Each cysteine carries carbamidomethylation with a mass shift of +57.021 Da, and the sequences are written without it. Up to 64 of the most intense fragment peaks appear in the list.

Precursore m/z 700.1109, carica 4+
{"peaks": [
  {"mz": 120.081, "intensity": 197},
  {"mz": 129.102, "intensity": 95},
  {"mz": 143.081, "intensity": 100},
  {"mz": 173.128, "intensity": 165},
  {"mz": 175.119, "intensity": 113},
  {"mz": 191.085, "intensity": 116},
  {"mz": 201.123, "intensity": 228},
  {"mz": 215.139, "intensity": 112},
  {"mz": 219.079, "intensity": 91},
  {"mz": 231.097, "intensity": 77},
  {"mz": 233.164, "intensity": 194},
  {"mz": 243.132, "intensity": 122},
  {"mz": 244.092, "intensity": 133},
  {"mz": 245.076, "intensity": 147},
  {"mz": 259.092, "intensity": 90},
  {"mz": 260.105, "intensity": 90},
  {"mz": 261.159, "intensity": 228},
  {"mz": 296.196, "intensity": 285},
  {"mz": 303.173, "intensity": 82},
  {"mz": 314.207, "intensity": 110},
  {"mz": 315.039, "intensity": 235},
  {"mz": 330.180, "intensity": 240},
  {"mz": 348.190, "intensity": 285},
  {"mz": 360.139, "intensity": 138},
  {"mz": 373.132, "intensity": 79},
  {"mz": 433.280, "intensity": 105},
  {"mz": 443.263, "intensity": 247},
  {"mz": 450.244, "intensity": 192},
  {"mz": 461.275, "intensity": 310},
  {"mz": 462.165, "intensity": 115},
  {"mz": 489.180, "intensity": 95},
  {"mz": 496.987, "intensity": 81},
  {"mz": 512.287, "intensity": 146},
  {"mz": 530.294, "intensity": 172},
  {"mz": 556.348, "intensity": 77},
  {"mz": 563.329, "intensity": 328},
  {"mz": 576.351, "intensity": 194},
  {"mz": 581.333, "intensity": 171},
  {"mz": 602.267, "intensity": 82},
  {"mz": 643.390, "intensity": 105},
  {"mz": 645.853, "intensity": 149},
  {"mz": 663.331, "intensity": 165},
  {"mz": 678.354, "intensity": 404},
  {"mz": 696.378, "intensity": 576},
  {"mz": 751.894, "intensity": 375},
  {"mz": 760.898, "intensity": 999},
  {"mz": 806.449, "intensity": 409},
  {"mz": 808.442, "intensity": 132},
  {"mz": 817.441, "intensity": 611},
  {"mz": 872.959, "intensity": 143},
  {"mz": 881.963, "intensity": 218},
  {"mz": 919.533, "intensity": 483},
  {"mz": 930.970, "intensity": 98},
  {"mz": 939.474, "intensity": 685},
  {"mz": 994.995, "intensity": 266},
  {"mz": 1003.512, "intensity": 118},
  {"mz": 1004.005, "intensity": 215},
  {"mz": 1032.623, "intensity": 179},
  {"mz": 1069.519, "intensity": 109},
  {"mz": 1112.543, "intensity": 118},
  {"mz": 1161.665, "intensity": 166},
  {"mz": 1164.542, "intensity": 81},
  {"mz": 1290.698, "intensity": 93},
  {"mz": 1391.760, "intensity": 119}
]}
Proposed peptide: ISIFLSMQDEIETEEIIKDIFQR
Probability correct: 0.99
Other candidates: -
PTMs: none; Formula: C125H201N29O41S; Precursor error: -3.9 ppm; Intensity explained: 88%; Cleavages seen: 20 of 22; Protein match: 5-formyltetrahydrofolate cyclo-ligase (MTHFS, P49914); Location: 52-74; Species: Homo sapiens; Residues the ladder does not order: I1-S2, S6-M7
Assignments:
ion	m/z
immonium F	120.081
a2	173.128
y1	175.119
int SM-CO	191.085
b2	201.123
int EI-CO	215.139
int SM	219.079
int ET	231.097
int IF-CO	233.164
int EI	243.132
int QD	244.092
int DE	245.076
int EE	259.092
int MQ	260.105
int IF	261.159
b3-H2O	296.196
y2	303.173
b3	314.207
int SIF-H2O	330.180
int SIF	348.190
int ETE	360.139
int QDE	373.132
a4	433.280
b4-H2O	443.263
y3	450.244
b4	461.275
int SMQD	462.165
int ETEE	489.180
b5-H2O	556.348
y4	563.329
y9^2	581.333
y10^2	645.853
y5	678.354
y11^2	696.378
y12-H2O^2	751.894
y12^2	760.898
y6	806.449
y13-H2O^2	808.442
y13^2	817.441
y14-H2O^2	872.959
y14^2	881.963
y7	919.533
y15-NH3^2	930.970
y15^2	939.474
y16-NH3^2	994.995
y16^2	1003.512
y16^2 M+1	1004.005
y8	1032.623
y18^2	1112.543
y9	1161.665
y10	1290.698
y11	1391.760

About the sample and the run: Sample from Homo sapiens. The digest was prepared with trypsin. MS2 fragmentation method: HCD.